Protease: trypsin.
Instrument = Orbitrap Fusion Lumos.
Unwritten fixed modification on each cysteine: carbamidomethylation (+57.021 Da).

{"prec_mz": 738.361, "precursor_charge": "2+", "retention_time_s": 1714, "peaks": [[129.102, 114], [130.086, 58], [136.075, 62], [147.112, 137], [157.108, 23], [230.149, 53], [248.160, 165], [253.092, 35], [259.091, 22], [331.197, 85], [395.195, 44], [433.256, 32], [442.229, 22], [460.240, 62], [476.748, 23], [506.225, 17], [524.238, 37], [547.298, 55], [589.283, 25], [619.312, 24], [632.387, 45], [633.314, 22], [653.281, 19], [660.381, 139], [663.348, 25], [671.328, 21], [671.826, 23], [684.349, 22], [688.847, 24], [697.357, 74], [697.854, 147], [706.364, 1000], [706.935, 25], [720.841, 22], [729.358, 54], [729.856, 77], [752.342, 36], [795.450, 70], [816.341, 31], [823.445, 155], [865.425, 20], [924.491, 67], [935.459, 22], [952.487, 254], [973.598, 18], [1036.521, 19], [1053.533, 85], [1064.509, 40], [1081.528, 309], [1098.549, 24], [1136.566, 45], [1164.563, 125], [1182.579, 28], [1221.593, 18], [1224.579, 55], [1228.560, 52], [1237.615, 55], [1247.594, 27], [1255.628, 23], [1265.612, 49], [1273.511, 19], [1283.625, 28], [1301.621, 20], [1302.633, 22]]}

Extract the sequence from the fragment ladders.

Precursor m/z 738.361, charge 2+, neutral mass 1474.707 Da.

y ions in order from the C-terminus, measured from water plus a proton (19.018):
y1 147.112: +128.094 = K
y2 248.160: +101.048 = T
y3 395.195: +147.035 = M(+15.99)
y4 524.238: +129.043 = E
y5 653.281: +129.043 = E
y6 816.341: +163.060 = Y
What is left from the last y ion to MH+: 659.37 = unidentified residues

b ions, from the N-terminus, starting at a proton (1.007):
b? 433.256: +432.249 = unidentified residues
b? 547.298: +114.042 = N
b? 660.381: +113.083 = L/I
b? 823.445: +163.064 = Y
b? 952.487: +129.042 = E
b? 1081.528: +129.041 = E
b? 1228.560: +147.032 = M(+15.99)
How far from the last b ion to MH+ minus water? 229.14 = maybe K + T; order not shown

Together the steps give {432.249}NLYEEM[Oxidation]TK, with each open stretch written as its mass. L stands for leucine or isoleucine, which have the same mass.

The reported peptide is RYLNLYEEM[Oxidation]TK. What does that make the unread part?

RYL accounts for the 432.249 gap (calc. 432.249).
The whole peptide comes to 1474.713 Da, against 1474.707 measured.

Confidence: 0.99
Peak labels: y1 (147.112), y2 (248.160), y3 (395.195), y4 (524.238), y5 (653.281), y6 (816.341), b3 (433.256), b4 (547.298), b5 (660.381), b6 (823.445), b7 (952.487), b7^2 (476.748), b8 (1081.528), b9 (1228.560), y1-18 (129.102), y1-17 (130.086), y2-18 (230.149), y3-64 (331.197), y4-64 (460.240), y4-18 (506.225), y5-64 (589.283), y6-64 (752.342), y7-64 (865.425), b7-17 (935.459), b8-17 (1064.509), b9-64 (1164.563), b10-64 (1265.612), a5 (632.387), a6 (795.450), a7 (924.491), a8 (1053.533), precursor-64^2 (706.364), precursor-18^2 (729.358), precursor-17^2 (729.856), internal-EE (259.091), immonium Y (136.075)